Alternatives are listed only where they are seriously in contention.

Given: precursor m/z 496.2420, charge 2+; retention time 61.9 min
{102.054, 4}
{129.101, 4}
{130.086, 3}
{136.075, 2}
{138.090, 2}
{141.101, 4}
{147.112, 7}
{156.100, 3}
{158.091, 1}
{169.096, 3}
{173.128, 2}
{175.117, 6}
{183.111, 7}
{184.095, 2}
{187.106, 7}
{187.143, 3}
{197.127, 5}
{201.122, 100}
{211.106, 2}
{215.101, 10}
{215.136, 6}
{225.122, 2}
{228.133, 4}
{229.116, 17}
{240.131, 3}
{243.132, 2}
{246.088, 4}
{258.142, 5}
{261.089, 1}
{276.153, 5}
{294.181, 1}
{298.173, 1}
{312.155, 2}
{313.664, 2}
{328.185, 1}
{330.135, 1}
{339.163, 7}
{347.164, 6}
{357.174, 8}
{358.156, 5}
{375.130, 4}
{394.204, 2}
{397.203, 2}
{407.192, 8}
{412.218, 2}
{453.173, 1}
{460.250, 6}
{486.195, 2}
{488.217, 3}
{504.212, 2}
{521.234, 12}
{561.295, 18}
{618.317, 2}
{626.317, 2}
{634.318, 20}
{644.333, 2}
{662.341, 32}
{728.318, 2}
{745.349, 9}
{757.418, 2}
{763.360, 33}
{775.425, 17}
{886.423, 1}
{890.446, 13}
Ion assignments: y1 (147.112), y2 (276.153), y3 (407.192), y4 (521.234), y5 (634.318), y6 (763.360), b2 (229.116), b3 (358.156), y1-H2O (129.101), y1-NH3 (130.086), y2-H2O (258.142), y4-NH3 (504.212), y6-H2O (745.349), b2-H2O (211.106), a2 (201.122), internal-LE-CO (215.136), internal-LE-H2O (225.122), internal-IN (228.133), internal-LE (243.132), internal-NM (246.088), internal-ME (261.089), internal-EIN-H2O (339.163), internal-EIN (357.174), internal-NME (375.130), imm E (102.054)
ID: DLEINMEK, 99%
Mods: none
Elemental formula: C41H70N10O16S
Calculated mass: 990.4692 Da
Error: +0.3 ppm
Backbone bonds with an ion: 6 of 7
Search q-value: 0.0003
Probable co-eluting peptide: VDITTLGDR (2+), giving y1 (175.117), b2 (215.101), b3 (328.185), y3 (347.164), y4 (460.250), y5 (561.295), y6 (662.341), y7 (775.425), y8 (890.446)

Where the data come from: The sample originates from Blautia producta ATCC 27340 = DSM 2950. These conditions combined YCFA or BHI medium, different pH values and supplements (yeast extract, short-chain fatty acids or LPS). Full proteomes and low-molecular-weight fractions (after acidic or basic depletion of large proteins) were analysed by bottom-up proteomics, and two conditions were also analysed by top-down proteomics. Recorded for this sample: strain: DSM 2950; genome: CP039126; material: cells; time: exponential phase; medium: YCFA; extract: low-molecular-weight fraction, basic depletion (ACN/TEAB). Peptides were generated by digestion with trypsin. The method of fragmentation was HCD.